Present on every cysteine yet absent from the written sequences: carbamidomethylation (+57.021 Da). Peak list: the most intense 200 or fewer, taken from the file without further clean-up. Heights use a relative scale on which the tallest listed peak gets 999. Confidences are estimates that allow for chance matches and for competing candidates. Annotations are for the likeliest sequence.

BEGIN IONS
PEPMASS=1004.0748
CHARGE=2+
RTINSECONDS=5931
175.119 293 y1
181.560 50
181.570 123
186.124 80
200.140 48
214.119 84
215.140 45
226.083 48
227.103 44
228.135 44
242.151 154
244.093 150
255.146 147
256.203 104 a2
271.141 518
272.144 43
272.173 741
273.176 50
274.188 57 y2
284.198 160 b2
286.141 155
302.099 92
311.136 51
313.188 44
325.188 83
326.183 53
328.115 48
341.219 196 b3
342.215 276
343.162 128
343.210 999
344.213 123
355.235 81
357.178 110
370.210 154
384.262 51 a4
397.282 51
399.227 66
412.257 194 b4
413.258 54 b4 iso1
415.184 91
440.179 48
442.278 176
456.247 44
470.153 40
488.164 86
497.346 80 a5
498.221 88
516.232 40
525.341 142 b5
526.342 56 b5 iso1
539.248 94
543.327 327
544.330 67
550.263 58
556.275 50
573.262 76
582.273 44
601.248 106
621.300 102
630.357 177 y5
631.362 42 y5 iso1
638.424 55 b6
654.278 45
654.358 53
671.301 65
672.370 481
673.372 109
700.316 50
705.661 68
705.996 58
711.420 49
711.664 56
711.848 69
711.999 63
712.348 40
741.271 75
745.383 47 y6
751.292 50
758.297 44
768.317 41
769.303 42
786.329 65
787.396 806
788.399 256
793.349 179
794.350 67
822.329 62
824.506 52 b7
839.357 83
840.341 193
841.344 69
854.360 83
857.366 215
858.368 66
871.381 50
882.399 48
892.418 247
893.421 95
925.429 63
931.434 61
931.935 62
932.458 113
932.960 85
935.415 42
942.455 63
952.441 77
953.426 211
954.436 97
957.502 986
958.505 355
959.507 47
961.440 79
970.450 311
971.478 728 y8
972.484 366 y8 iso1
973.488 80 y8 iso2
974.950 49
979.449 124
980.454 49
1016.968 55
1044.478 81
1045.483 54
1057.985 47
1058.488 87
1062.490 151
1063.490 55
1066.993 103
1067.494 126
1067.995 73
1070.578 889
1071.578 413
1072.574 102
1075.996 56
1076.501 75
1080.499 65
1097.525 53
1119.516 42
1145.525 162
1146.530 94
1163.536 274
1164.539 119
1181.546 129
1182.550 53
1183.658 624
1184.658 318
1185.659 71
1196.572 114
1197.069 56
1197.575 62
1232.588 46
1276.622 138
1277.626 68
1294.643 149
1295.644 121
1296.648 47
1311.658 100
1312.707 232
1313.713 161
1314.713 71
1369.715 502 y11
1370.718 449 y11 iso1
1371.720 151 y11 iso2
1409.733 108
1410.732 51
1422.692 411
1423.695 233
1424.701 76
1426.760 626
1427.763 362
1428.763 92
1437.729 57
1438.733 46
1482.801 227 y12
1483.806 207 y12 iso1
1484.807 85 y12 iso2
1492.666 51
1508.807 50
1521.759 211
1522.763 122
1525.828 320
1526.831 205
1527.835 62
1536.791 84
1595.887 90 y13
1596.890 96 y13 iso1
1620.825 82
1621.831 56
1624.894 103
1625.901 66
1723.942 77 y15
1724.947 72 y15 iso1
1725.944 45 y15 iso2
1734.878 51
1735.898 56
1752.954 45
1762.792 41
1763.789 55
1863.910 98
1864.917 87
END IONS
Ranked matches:
* K[Acetyl]LGALIWLVPEDINEVR (99%)
PTMs: acetylation on K1
Theoretical neutral mass: 2006.1201 Da
Precursor error: +7.5 ppm
Intensity explained: 18%
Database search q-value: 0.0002
From protein: Fimbrin (SAC6, P32599)
Protein's organism: Saccharomyces cerevisiae
Precursor neutral mass: 2006.135 Da

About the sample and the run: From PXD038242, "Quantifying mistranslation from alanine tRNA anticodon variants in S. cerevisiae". Biological source: Saccharomyces cerevisiae. The proteins underwent trypsin digestion. Acquired on Orbitrap Eclipse with HCD.